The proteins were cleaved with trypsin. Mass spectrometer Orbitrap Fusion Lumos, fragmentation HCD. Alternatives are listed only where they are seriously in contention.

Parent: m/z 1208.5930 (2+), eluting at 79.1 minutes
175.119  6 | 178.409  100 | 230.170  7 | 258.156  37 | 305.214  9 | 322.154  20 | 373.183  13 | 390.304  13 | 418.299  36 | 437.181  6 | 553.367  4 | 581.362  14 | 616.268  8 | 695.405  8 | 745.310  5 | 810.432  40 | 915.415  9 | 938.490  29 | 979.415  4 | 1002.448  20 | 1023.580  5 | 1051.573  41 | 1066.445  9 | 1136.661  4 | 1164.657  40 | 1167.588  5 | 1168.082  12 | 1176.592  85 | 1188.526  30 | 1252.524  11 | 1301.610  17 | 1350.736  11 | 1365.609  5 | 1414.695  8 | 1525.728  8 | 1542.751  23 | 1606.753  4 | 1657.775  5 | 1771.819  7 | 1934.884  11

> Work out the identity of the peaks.
y1 +R 175.12, y2 +M[Oxidation] 322.15, y3 +D 437.18, y8 979.42, y9 +S 1066.45, y10 +W 1252.52, y11 +I 1365.61, y13 +QL 1606.75, b1 +[TMTpro]-L 418.30, b2 +Y 581.36, b3 +N 695.41, b4 +D 810.43, b5 +Q 938.49, b6 +L 1051.57, b7 +I 1164.66, b8 +W 1350.74, y2-CH4SO 258.16, y3-CH4SO 373.18, y5-CH4SO 616.27, y6-CH4SO 745.31, y8-CH4SO 915.42, y9-CH4SO 1002.45, y10-CH4SO 1188.53, y11-CH4SO 1301.61, y12-CH4SO 1414.70, y13-CH4SO 1542.75, y14-CH4SO 1657.78, y15-CH4SO 1771.82, y16-CH4SO 1934.88, a1 390.30, a2 553.37, a6 1023.58, a7 1136.66, prec-CH4SO++ 1176.59, tag ion 305.21

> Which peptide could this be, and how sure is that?
  [TMTpro]-LYNDQLIWSGLEQDDM[Oxidation]R, almost certain